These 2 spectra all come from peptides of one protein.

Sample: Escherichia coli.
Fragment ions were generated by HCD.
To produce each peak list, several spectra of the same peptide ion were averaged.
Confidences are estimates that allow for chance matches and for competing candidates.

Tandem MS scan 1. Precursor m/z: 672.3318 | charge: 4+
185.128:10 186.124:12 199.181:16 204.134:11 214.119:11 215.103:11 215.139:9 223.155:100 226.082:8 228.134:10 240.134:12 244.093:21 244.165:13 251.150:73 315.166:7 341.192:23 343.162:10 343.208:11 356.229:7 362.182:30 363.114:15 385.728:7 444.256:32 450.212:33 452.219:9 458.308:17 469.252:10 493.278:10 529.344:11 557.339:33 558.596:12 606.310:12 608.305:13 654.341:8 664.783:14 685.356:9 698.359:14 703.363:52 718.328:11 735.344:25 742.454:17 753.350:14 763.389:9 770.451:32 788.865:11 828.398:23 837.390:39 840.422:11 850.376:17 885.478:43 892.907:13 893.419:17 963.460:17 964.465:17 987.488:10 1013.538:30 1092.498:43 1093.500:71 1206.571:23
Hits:
#1 RSVTLNVDQPAATC(cam)WFHPHQHGK (99%)
Assignments:
y2-H2O	186.124
y2	204.134
b4-NH3++	214.119
internal-PAA	240.134
y3	341.192
internal-VDQ	343.162
b3	343.208
b7++	385.728
b4	444.256
y4	469.252
a5	529.344
b5	557.339
y14+++	558.596
y5	606.310
y6	703.363
a7	742.454
y12++	753.350
b7	770.451
y13++	788.865
b21+++	828.398
y14++	837.390
y7	840.422
b8	885.478
y15-NH3++	892.907
y15-NH3++ isotope	893.419
y8	987.488
b9	1013.538

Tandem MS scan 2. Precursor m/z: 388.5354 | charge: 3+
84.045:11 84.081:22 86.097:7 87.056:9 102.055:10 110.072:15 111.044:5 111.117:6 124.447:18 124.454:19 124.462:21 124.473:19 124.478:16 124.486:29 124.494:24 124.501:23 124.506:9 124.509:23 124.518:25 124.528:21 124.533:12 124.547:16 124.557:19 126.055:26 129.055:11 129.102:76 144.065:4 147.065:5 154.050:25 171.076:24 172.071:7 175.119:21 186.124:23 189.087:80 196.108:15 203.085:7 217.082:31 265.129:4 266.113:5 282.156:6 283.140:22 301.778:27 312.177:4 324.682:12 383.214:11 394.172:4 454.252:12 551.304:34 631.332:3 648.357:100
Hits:
#1 SENGKPPAAHR (99%)
Assignments:
immonium E-H2O	84.045
immonium K-NH3	84.081
immonium N	87.056
immonium E	102.055
immonium H	110.072
y1	175.119
a2	189.087
b2	217.082
y2	312.177
y6++	324.682
y3	383.214
y4	454.252
y5	551.304
y6-NH3	631.332
y6	648.357

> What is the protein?
Multicopper oxidase CueO (cueO, P36649).

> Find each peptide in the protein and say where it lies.
RSVTLNVDQPAATCWFHPHQHGK (125-147), SENGKPPAAHR (456-466).

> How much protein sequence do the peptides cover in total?
Covered: 34 of 516 residues = 7%.